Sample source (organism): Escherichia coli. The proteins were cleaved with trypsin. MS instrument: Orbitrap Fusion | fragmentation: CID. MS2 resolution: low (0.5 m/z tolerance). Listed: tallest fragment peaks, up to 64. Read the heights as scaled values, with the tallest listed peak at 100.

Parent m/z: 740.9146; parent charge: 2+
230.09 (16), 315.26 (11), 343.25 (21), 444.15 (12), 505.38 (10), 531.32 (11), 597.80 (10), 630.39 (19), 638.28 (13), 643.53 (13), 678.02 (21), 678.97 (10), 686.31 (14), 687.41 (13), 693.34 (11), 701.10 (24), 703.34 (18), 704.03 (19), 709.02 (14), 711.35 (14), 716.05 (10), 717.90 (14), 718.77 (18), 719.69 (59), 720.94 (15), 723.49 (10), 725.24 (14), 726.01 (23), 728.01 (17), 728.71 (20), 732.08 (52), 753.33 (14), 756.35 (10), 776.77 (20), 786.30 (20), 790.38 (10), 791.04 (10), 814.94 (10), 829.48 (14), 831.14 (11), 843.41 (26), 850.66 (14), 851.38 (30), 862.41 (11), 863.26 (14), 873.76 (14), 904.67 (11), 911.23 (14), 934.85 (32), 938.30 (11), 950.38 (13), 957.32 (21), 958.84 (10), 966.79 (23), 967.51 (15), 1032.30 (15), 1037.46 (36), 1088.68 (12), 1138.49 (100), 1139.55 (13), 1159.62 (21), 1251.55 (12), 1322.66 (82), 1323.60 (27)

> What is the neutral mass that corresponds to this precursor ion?
1479.815 Da, calculated as (m/z − 1.00728) × 2.

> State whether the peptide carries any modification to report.
Yes - a TMT 6/10/11-plex tag on the N-terminus.

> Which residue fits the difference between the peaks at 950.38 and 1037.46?
Subtraction gives 87.08, which matches the residue mass of serine (S) (87.03).

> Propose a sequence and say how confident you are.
{"(tmt)-ITSVNVGGMAFR": 0.99}

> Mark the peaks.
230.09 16 n/a
315.26 11 a1
343.25 21 b1
444.15 12 b2
505.38 10 n/a
531.32 11 b3
597.80 10 n/a
630.39 19 b4
638.28 13 y6
643.53 13 n/a
678.02 21 n/a
678.97 10 n/a
686.31 14 n/a
687.41 13 n/a
693.34 11 n/a
701.10 24 n/a
703.34 18 n/a
704.03 19 n/a
709.02 14 n/a
711.35 14 n/a
716.05 10 n/a
717.90 14 n/a
718.77 18 n/a
719.69 59 n/a
720.94 15 n/a
723.49 10 n/a
725.24 14 n/a
726.01 23 n/a
728.01 17 n/a
728.71 20 n/a
732.08 52 p-H2O++
753.33 14 n/a
756.35 10 n/a
776.77 20 n/a
786.30 20 n/a
790.38 10 n/a
791.04 10 n/a
814.94 10 n/a
829.48 14 n/a
831.14 11 n/a
843.41 26 b6
850.66 14 n/a
851.38 30 y8
862.41 11 n/a
863.26 14 n/a
873.76 14 n/a
904.67 11 n/a
911.23 14 n/a
934.85 32 n/a
938.30 11 n/a
950.38 13 y9
957.32 21 n/a
958.84 10 n/a
966.79 23 n/a
967.51 15 n/a
1032.30 15 n/a
1037.46 36 y10
1088.68 12 b9
1138.49 100 y11
1139.55 13 y11 isotope
1159.62 21 b10
1251.55 12 n/a
1322.66 82 n/a
1323.60 27 n/a

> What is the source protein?
PTS system mannose-specific EIIAB component (manX, P69799), residues 260 to 271.